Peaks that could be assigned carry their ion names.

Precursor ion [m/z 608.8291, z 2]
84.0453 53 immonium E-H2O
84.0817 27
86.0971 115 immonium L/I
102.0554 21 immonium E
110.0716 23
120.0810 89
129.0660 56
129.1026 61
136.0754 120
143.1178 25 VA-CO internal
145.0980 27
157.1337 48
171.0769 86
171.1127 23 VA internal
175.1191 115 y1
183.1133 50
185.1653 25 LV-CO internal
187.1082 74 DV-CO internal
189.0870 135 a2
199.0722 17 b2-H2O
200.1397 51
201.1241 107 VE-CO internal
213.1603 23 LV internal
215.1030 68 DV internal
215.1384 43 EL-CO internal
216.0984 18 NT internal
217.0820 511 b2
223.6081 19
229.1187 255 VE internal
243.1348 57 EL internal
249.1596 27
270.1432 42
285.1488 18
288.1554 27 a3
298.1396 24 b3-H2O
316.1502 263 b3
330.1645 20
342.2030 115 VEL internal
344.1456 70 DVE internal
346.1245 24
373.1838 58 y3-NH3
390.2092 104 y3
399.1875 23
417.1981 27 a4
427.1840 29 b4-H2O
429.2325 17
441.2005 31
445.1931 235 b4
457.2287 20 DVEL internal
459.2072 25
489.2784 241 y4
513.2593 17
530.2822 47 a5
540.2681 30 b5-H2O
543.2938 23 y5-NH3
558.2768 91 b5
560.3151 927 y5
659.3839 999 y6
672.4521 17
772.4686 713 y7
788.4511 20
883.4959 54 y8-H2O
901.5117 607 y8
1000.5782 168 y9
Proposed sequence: TDVELVAVNTR, confident, 99%
PTMs: none
Calculated mass: 1215.6459 Da
Precursor mass error: -1.9 ppm
Intensity explained: 87%
Observed mass: 1215.644 Da
Order taken from the database: T1-D2, N9-T10

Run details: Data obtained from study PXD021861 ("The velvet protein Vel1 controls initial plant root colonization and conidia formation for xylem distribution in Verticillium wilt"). Sample origin: Verticillium dahliae JR2. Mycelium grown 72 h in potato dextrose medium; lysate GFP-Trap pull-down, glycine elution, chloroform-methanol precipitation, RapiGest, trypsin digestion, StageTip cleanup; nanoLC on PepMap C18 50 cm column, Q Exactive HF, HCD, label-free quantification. The sample: strain: JR2; material: mycelium; medium: potato dextrose medium; time: 72 h growth; extract: GFP-Trap affinity pull-down. Proteolysis was carried out with trypsin. Instrument used: Q Exactive HF. Fragment m/z values are singly charged equivalents where a charge could be assigned, and as recorded otherwise.